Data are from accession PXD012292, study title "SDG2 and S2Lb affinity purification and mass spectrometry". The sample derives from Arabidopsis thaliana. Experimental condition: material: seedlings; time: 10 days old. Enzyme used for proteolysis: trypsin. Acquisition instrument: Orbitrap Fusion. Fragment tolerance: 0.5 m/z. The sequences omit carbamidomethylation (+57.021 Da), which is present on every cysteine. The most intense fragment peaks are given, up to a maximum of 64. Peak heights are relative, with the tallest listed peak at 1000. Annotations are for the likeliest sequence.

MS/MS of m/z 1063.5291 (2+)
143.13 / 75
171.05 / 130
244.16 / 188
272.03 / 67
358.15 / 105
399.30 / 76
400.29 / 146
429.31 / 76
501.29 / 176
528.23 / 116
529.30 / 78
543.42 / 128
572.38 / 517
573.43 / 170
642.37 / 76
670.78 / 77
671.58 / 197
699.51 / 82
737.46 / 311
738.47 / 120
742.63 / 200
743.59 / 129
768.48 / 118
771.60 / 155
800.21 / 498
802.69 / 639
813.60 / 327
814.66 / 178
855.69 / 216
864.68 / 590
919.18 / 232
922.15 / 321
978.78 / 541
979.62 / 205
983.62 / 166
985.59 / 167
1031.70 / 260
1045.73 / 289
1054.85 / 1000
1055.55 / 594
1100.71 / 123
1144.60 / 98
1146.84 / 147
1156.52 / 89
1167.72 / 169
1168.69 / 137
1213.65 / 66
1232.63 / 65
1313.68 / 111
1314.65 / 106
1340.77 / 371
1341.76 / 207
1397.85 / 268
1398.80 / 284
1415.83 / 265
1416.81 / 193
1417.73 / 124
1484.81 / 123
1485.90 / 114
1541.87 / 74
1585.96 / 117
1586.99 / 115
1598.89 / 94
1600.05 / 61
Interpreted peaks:
- 244.16: y2
- 400.29: y3
- 501.29: y4
- 572.38: y5
- 671.58: y6
- 742.63: y7
- 813.60: y8
- 985.59: y10
- 1340.77: y14
- 670.78: y14²⁺
- 1397.85: y15
- 699.51: y15²⁺
- 1484.81: y16
- 1541.87: y17
- 771.60: y17²⁺
- 1598.89: y18
- 800.21: y18²⁺
- 864.68: y19²⁺
- 922.15: y20²⁺
- 978.78: y21²⁺
- 171.05: b2
- 399.30: b4
- 528.23: b5
- 642.37: b7
- 1313.68: b15
- 768.48: b9-H2O
- 143.13: a2
- 855.69: y19-H2O²⁺ or a10
- 1054.85: p-H2O²⁺
- 573.43: y5+i
- 814.66: y8+i
- 1314.65: b15+i
- 1341.76: y14+i
- 1398.80: y15+i
- 1485.90: y16+i
- 1600.05: y18+i
Match: AVLDEGGSGPGSNGDAAVATRPK
Chance of being right: 0.99
Formula: C87H144N28O34
Precursor mass error: +1.7 ppm
Bonds covered: 16 of 22
Source protein: Protein SUPPRESSOR OF K(+) TRANSPORT GROWTH DEFECT 1 (SKD1, Q9ZNT0)
Residues: 71-93
Taxon: Arabidopsis thaliana
Observed mass: 2125.044 Da
Order not shown by the fragments: A1-V2, P10-N13, G14-D15, P22-K23